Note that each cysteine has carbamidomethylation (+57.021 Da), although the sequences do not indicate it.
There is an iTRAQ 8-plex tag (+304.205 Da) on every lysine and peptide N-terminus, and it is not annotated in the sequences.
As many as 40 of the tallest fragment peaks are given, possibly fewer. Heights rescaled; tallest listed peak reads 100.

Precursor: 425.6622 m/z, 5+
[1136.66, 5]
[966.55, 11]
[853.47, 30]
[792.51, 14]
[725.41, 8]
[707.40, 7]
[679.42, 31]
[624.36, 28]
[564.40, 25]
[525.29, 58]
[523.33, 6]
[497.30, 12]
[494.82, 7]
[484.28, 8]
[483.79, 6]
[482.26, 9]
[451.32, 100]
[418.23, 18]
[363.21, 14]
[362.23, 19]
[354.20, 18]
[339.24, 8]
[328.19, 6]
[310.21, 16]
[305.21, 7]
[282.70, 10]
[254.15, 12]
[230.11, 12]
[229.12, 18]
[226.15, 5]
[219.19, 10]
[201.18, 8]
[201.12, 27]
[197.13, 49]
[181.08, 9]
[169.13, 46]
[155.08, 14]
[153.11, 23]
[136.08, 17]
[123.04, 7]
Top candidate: GYVTQIIGPVLDIK
Assignment confidence: 99%
Error: -3.3 ppm
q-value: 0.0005
Protein: ATP synthase subunit beta, chloroplastic (atpB, A0T0D2)
Residues: 9-22
Organism: Phaeodactylum tricornutum
Precursor neutral mass: 2123.275 Da
Peak assignments:
| m/z | ion |
|---|---|
| 451.32 | y1 |
| 564.40 | y2 |
| 282.70 | y2 2+ |
| 679.42 | y3 |
| 792.51 | y4 |
| 494.82 | y6 2+ |
| 523.33 | y7 2+ |
| 362.23 | b1 |
| 525.29 | b2 |
| 624.36 | b3 |
| 725.41 | b4 |
| 853.47 | b5 |
| 966.55 | b6 |
| 1136.66 | b8 |
| 707.40 | b4-H2O |
| 497.30 | a2 |
| 155.08 | int. GP |
| 169.13 | int. PV-CO |
| 197.13 | int. PV |
| 201.12 | int. VT |
| 229.12 | int. LD |
| 230.11 | int. TQ |
| 254.15 | int. GPV |
| 310.21 | int. PVL |
| 328.19 | int. VLD |
| 136.08 | imm(Y) |
| 305.21 | tag ion |

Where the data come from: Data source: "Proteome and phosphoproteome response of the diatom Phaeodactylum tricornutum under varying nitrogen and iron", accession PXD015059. Species sampled: Phaeodactylum tricornutum. Experimental condition: material: cells. The peptides come from proteins digested with trypsin. Measurements were performed with LTQ Orbitrap Velos as the instrument.